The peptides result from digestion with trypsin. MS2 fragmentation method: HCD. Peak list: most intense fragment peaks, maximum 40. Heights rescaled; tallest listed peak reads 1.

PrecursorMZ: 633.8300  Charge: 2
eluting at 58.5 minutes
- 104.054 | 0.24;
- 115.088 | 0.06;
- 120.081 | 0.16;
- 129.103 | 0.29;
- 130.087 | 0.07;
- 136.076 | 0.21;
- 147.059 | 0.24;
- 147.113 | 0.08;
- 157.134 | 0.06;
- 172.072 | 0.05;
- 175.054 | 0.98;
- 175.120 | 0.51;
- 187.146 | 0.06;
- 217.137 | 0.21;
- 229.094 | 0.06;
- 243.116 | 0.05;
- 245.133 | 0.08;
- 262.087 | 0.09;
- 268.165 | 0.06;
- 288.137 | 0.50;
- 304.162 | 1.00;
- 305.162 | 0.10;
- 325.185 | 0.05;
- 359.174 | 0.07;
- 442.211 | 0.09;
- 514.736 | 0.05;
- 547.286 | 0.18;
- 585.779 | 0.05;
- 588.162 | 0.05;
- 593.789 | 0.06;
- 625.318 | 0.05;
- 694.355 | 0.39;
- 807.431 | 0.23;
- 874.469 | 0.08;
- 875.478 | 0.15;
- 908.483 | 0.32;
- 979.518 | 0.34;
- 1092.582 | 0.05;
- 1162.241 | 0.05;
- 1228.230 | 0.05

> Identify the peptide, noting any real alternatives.
- [Carbamyl]-MLATLFKDER: almost certain

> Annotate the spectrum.
y_2+ 304.162 | b_1+ 175.054 | y_1+ 175.120 | b_2+ 288.137 | y_5+ 694.355 | y_8+ 979.518 | y_7+ 908.483 | M immonium 104.054 | a_1+ 147.059 | y_6+ 807.431 | y_4+ 547.286 | F immonium 120.081 | b_4-H2O+ 442.211 | b_3+ 359.174 | precursor-NH3++ 625.318

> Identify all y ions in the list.
y1, y2, y4, y5, y6, y7 and y8.

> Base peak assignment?
Ion: y_2+. m/z: 304.162. Corresponds to the last 2 residues (ER), charge 1+.

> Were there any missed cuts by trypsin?
Yes, 1: after K7.

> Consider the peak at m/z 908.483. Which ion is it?
The signal at m/z 908.483 is annotated y_7+: the last 7 residues (TLFKDER), charge 1+.